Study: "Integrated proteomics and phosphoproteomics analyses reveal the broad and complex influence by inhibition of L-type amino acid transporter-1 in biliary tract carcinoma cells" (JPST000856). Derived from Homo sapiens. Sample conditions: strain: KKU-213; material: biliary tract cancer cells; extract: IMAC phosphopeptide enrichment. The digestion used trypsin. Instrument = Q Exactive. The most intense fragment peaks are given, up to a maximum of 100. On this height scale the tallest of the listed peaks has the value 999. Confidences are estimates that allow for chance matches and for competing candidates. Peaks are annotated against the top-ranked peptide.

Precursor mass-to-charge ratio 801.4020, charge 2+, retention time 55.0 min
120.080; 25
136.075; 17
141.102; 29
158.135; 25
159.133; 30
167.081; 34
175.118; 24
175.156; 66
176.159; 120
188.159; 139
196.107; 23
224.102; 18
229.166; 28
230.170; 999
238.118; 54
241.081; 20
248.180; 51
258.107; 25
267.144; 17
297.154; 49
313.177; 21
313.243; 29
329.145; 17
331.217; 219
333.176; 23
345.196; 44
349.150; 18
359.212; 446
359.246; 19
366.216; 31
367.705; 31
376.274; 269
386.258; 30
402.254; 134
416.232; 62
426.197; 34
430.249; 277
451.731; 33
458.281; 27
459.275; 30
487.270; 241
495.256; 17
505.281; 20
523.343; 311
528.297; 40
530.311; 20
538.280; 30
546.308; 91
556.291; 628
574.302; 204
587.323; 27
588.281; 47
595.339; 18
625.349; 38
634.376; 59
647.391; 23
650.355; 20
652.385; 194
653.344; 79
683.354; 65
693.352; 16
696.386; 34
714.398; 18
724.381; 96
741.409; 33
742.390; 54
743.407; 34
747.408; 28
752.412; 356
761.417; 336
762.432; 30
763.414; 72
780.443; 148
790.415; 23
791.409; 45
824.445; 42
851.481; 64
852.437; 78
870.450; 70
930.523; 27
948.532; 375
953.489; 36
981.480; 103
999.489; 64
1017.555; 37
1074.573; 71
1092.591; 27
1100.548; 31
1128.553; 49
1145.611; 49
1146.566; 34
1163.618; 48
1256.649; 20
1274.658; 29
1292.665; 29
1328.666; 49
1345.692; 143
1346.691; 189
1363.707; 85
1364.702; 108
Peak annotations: 376.274: y1; 523.343: y2; 652.385: y3; 780.443: y4; 851.481: y5; 948.532: y6; 359.212: b1; 430.249: b2; 487.270: b3; 359.246: y1-NH3; 634.376: y3-H2O; 762.432: y4-H2O; 763.414: y4-NH3; 930.523: y6-H2O; 1017.555: y7-H3PO4; 1074.573: y8-H3PO4; 1145.611: y9-H3PO4; 556.291: b4-H3PO4; 653.344: b5-H3PO4; 724.381: b6-H3PO4; 852.437: b7-H3PO4; 981.480: b8-H3PO4; 1128.553: b9-H3PO4; 331.217: a1; 402.254: a2; 459.275: a3; 752.412: p-H3PO4^2; 258.107: int. QE; 297.154: int. PAQ; 329.145: int. AQE; 426.197: int. PAQE; 120.080: imm. F; 230.170: whole tag
Top hit: [+229.1629]-EAGS[+79.9663]PAQEFK[+229.1629] (99%)
Elemental formula: C62[13C]8H111N14[15N]2O24P
Monoisotopic mass: 1600.7904 Da
Backbone bonds with an ion: 9 of 9
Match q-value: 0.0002
Source protein: Protein PRRC2B (PRRC2B, Q5JSZ5)
Stretches of unproven order: none